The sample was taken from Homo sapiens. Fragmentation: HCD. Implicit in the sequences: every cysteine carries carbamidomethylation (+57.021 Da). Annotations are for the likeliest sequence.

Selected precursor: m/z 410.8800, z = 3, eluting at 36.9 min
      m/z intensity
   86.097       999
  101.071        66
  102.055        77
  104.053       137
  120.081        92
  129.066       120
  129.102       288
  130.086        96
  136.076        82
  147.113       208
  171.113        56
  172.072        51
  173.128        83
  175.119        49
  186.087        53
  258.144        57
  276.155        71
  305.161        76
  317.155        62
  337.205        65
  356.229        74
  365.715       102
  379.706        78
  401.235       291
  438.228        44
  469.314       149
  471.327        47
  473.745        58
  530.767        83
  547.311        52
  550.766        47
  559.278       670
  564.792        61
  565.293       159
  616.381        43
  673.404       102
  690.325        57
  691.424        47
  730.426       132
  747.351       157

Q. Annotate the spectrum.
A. 147.113 = y1 | 276.155 = y2 | 690.325 = y6 | 747.351 = y7 | 438.228 = y8(2+) | 473.745 = y9(2+) | 530.767 = y10(2+) | 559.278 = y11(2+) | 171.113 = b2 | 129.102 = y1-H2O | 130.086 = y1-NH3 | 258.144 = y2-H2O | 550.766 = y11-NH3(2+) | 172.072 = int GN | 186.087 = int NA | 86.097 = imm L/I | 102.055 = imm E

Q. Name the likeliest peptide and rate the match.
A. IGNAKGDDALEK, strong

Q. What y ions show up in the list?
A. y1, y2, y6, y7, y8, y9, y10 and y11.